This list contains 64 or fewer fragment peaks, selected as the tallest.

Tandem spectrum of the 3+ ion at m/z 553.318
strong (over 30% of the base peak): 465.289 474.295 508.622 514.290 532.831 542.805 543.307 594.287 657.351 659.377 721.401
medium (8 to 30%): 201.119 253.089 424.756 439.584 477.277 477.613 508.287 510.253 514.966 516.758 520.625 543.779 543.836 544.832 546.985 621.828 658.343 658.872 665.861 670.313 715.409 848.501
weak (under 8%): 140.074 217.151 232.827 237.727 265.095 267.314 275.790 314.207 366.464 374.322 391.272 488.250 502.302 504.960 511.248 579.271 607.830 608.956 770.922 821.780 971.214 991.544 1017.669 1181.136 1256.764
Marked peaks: 532.831 (y11 2+), 594.287 (b5), 721.401 (b14 2+), 657.351 (b13 2+), 477.613 (y14 3+ 13C), 477.277 (y14 3+), 516.758 (b10 2+), 715.409 (y14 2+), 621.828 (b12 2+), 658.872 (y13 2+), 201.119 (a2), 439.584 (y13 3+), 217.151 (y2), 770.922 (b15 2+), 314.207 (a3)
Shortlist:
#1 DIIHDPGRGAPLAKVV	confident, 99%
Modified residues: none | Chemical formula: C74H124N22O21 | Calculated mass: 1656.9311 Da | Intensity explained: 40% | Bond coverage: 8 of 15 | Neutral mass: 1656.932 Da

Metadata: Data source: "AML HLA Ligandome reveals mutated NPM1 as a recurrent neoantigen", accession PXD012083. The biological material was derived from Homo sapiens. The sample: material: peripheral blood mononuclear cells; clinical group: acute myeloid leukemia; extract: HLA-bound peptides (immunoprecipitation). Undigested sample; no protease applied. Fragmentation method: CID.